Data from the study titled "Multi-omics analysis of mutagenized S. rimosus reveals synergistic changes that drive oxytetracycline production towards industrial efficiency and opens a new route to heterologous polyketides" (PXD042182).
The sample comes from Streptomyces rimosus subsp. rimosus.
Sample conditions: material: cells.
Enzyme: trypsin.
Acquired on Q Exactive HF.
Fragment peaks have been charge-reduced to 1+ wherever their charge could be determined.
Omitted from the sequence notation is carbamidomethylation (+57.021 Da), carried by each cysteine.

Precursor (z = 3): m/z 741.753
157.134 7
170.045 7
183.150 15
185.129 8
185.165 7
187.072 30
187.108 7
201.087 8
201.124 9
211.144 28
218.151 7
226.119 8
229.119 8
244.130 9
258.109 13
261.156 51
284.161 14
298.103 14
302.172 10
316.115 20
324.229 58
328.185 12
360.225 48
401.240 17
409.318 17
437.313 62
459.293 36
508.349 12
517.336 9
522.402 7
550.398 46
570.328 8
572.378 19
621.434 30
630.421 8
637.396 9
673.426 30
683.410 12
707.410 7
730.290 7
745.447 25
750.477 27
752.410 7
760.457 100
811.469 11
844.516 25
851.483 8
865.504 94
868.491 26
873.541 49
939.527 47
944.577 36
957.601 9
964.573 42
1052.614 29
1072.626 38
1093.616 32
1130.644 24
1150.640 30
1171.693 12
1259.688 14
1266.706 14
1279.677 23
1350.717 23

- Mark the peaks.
  157.134 [internal IA-CO], 183.150 [a_2], 185.129 [internal IA], 187.072 [internal EG], 201.087 [internal AE], 201.124 [internal LS], 211.144 [b_2], 229.119 [internal VE], 244.130 [y_2-NH3], 258.109 [internal GEA], 261.156 [y_2], 284.161 [internal LST-H2O], 298.103 [internal AED-H2O], 302.172 [internal LST], 316.115 [internal AED], 324.229 [b_3], 360.225 [y_3], 401.240 [internal STLV], 409.318 [a_4], 437.313 [b_4], 459.293 [y_4], 522.402 [a_5], 550.398 [b_5], 572.378 [y_5], 621.434 [b_6], 673.426 [y_6], 750.477 [b_7], 760.457 [y_7], 865.504 [b_8], 873.541 [y_8], 944.577 [y_9], 964.573 [b_9], 1093.616 [b_10], 1130.644 [y_11], 1150.640 [b_11], 1259.688 [y_12], 1279.677 [b_12], 1350.717 [b_13]

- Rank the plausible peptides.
  PLLIIAEDVEGEALSTLVVNK
How sure: 99%
Close rivals: none found